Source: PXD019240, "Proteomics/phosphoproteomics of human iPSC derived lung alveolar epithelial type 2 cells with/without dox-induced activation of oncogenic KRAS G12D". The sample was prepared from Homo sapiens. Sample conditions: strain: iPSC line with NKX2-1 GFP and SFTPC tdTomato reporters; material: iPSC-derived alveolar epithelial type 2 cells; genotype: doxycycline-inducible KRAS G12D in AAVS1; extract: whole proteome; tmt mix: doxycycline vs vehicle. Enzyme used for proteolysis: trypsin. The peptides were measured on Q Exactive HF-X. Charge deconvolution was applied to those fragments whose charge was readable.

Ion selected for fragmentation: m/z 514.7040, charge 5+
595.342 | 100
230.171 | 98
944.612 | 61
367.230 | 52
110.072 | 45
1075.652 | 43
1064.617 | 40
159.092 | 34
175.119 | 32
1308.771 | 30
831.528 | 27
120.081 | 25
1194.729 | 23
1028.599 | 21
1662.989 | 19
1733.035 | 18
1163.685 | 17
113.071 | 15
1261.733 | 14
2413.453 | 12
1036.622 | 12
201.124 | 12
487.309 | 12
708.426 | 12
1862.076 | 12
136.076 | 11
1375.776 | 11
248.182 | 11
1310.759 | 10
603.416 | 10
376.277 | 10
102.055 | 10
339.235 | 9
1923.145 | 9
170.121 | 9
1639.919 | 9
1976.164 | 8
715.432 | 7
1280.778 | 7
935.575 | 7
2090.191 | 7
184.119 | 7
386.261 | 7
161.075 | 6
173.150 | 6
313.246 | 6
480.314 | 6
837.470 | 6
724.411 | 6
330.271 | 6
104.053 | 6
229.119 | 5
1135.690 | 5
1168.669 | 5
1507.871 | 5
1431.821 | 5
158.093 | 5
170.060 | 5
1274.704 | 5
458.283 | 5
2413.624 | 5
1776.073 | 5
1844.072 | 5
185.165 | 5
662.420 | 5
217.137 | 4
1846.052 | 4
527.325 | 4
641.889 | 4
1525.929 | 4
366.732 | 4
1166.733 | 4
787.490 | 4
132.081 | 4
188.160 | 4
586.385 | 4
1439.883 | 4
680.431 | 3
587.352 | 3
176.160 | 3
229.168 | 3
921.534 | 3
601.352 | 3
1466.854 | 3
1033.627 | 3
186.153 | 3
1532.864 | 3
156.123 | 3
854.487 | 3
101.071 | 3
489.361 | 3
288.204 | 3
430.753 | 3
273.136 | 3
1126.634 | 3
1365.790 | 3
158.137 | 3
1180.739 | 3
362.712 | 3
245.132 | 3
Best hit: (+229.16)-HLDLEK(+229.16)NWMLVEK(+229.16)AR
Estimated confidence: 99%
Alternatives: none in contention
Modified residues: a TMT 6/10/11-plex tag on the N-terminus, a TMT 6/10/11-plex tag on K6 and a TMT 6/10/11-plex tag on K13; Molecular formula: C108[13C]12H196N27[15N]3O29S; Calculated mass: 2568.4819 Da; Precursor mass error: +0.7 ppm; Backbone bonds with an ion: 13 of 14; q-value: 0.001
Annotation: 175.119 y1, 603.416 y3, 366.732 y4 2+, 831.528 y5, 944.612 y6, 1075.652 y7, 1261.733 y8, 1375.776 y9, 1733.035 y10, 1862.076 y11, 2090.191 y13, 367.230 b1, 184.119 b1 2+, 480.314 b2, 595.342 b3, 708.426 b4, 837.470 b5, 1194.729 b6, 1308.771 b7, 158.093 y1-NH3, 586.385 y3-NH3, 715.432 y4-NH3, 1844.072 y11-H2O, 339.235 a1, 680.431 a4, 1166.733 a6, 1280.778 a7, 201.124 int LD-CO, 217.137 int ML-CO, 229.119 int LD, 245.132 int ML, 487.309 int EK(+229.16), 601.352 int EK(+229.16)N, 102.055 immonium E, 104.053 immonium M, 110.072 immonium H, 159.092 immonium W, 230.171 cleaved tag